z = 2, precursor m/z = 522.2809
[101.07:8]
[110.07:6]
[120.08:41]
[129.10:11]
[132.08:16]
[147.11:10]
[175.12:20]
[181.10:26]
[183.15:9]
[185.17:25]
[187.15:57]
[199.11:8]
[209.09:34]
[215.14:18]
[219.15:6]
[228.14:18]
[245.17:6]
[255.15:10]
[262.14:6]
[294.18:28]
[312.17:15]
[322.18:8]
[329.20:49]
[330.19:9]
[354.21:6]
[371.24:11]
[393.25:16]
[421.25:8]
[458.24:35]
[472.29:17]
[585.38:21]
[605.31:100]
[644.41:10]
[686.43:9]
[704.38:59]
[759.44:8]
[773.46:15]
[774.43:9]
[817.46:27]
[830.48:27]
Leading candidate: EPIVFEGPR
Confidence: confident
Modified residues: none; Calculated mass: 1042.5447 Da; Precursor mass error: +2.4 ppm; Bond coverage: 6 of 8; Organism: Candida albicans; Neutral mass: 1042.547 Da; Order not fixed by the main ion series: E1-P2, G7-P8
Peak annotations: 120.08 imm(F) | 175.12 y1 | 199.11 a2 | 209.09 b2-H2O | 255.15 y2-NH3 | 312.17 y3-NH3 | 322.18 b3-H2O | 329.20 y3 | 421.25 b4-H2O | 458.24 y4 | 605.31 y5 | 704.38 y6 | 817.46 y7

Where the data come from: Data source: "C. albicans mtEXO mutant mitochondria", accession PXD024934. This sample is of Candida albicans origin. For digestion, trypsin was used. Instrument: LTQ Orbitrap Elite (fragmentation by HCD).